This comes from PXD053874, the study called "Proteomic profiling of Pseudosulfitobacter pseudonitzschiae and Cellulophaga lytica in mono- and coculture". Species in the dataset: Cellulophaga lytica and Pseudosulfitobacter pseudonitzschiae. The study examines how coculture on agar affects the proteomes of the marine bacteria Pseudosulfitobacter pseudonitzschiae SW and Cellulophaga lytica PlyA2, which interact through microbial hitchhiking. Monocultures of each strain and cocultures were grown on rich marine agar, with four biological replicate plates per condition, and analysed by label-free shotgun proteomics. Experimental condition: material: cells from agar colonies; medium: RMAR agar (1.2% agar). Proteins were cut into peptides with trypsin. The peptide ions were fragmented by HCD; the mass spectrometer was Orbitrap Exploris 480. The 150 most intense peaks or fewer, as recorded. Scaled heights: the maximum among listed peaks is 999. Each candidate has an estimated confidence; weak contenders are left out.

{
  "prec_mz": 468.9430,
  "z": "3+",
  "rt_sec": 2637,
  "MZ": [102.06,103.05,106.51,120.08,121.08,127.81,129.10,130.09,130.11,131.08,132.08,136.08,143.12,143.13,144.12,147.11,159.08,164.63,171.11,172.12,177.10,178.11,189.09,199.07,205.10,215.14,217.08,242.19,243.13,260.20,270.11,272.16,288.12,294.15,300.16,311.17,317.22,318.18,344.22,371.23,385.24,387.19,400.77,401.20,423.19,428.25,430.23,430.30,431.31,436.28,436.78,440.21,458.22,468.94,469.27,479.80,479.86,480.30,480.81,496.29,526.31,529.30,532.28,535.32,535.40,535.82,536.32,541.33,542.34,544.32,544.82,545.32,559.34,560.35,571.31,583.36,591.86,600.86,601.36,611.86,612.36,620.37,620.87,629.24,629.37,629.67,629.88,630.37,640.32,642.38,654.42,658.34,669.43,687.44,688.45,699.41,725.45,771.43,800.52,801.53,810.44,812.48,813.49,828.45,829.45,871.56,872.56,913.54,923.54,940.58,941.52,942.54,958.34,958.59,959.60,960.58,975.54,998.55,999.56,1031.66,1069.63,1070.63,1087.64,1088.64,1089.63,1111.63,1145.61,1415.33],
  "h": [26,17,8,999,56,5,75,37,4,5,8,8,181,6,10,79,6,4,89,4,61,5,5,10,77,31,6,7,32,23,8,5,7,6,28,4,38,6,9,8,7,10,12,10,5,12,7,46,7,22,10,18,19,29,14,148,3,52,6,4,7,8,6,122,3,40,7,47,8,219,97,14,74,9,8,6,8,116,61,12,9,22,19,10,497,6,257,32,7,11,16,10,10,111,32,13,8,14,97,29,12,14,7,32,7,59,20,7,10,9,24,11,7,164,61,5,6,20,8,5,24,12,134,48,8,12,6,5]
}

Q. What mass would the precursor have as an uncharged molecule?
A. 1403.807 Da = 3 × (m/z − 1.00728).

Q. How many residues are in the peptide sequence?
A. Its length is 13 residues.

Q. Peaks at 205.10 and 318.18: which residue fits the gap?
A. Between the peaks lies a gap of 113.08, matching leucine or isoleucine (L/I), for which the residue mass is 113.08.

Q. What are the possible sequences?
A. FGIESALKELGLK
Confidence: secure
Other possibilities: none in contention

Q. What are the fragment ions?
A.
102.06 → imm. E
120.08 → imm. F
121.08 → imm. F 13C
129.10 → y1-H2O
130.09 → y1-NH3
130.11 → y1-H2O 13C
131.08 → int. SA-CO
143.12 → int. GI-CO
144.12 → int. GI-CO 13C
147.11 → y1
159.08 → int. SA
171.11 → int. GI
172.12 → int. GI 13C
177.10 → a2
178.11 → a2 13C
189.09 → int. ES-CO
199.07 → int. ES-H2O
205.10 → b2
215.14 → int. IE-CO
217.08 → int. ES
242.19 → y2-H2O
243.13 → int. IE
260.20 → y2
270.11 → int. ESA-H2O
272.16 → int. SAL
288.12 → int. ESA
300.16 → int. GIE
317.22 → y3
318.18 → b3
344.22 → y6²⁺
371.23 → int. LKE
387.19 → int. GIES
400.77 → y7²⁺
401.20 → int. IESA
428.25 → int. KELG
430.30 → y4
431.31 → y4 13C
436.28 → y8²⁺
436.78 → y8²⁺ 13C
468.94 → precursor³⁺
469.27 → precursor³⁺ 13C
479.80 → y9²⁺
480.30 → y9²⁺ 13C
480.81 → y9²⁺ 13C2
535.32 → y10-H2O²⁺
535.82 → y10-H2O²⁺ 13C
536.32 → y10-H2O²⁺ 13C2
541.33 → y5-H2O
542.34 → y5-H2O 13C
544.32 → y10²⁺
544.82 → y10²⁺ 13C
545.32 → y10²⁺ 13C2
559.34 → y5
560.35 → y5 13C
591.86 → y11-H2O²⁺
600.86 → y11²⁺
601.36 → y11²⁺ 13C
620.37 → y12-H2O²⁺
620.87 → y12-H2O²⁺ 13C
629.37 → y12²⁺
629.88 → y12²⁺ 13C
630.37 → y12²⁺ 13C2
669.43 → y6-H2O
687.44 → y6
688.45 → y6 13C
800.52 → y7
801.53 → y7 13C
871.56 → y8
872.56 → y8 13C
940.58 → y9-H2O
958.59 → y9
959.60 → y9 13C
1069.63 → y10-H2O
1070.63 → y10-H2O 13C
1087.64 → y10
1088.64 → y10 13C
1089.63 → y10 13C2
1145.61 → b11

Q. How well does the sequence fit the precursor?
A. Theoretical m/z 468.9414; mass error +3.4 ppm.

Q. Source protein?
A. aldehyde dehydrogenase (NAD(+)) (Celly_1128, F0RFK8, Cellulophaga lytica), residues 8 to 20.